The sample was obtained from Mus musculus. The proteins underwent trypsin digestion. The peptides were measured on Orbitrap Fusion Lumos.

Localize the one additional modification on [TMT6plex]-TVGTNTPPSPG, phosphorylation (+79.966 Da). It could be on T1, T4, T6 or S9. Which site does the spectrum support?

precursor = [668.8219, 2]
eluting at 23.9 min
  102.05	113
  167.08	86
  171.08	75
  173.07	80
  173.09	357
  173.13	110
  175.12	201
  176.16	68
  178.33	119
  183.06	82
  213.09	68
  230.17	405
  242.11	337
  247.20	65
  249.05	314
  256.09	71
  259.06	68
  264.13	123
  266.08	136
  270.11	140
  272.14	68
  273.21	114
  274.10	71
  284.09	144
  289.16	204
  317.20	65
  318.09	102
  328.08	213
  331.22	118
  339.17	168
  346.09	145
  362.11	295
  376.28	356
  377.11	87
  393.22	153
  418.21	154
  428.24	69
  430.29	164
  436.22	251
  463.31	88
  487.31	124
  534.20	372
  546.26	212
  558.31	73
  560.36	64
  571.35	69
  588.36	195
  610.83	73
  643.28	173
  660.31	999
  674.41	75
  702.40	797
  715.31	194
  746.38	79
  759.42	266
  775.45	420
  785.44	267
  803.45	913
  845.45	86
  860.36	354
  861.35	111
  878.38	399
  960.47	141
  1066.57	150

The fragment evidence, y5 at 534.20 and b6 at 803.45, agrees with S9 but not with T6. The assignment to S9 agrees with y5 at 534.20, b5 at 702.40 and b6 at 803.45, while the assignment to T4 does not. Take y5 at 534.20, b5 at 702.40 and b6 at 803.45: this evidence fits S9 and not T1. The modified site is S9, giving [TMT6plex]-TVGTNTPPS[Phospho]PG.

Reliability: 0.99
Peak labels:
ion	m/z
p-NH3^2+	660.31
b6	803.45
b5	702.40
a6	775.45
cleaved tag	230.17
y5	534.20
y2	173.09
y3-H3PO4	242.11
int. PPS[Phospho]	362.11
b6-H2O	785.44
y5-H3PO4	436.22
b4	588.36
y4-H3PO4	339.17
b2	430.29
b9-H3PO4	1066.57
b3	487.31
b1	331.22
a5	674.41
a4	560.36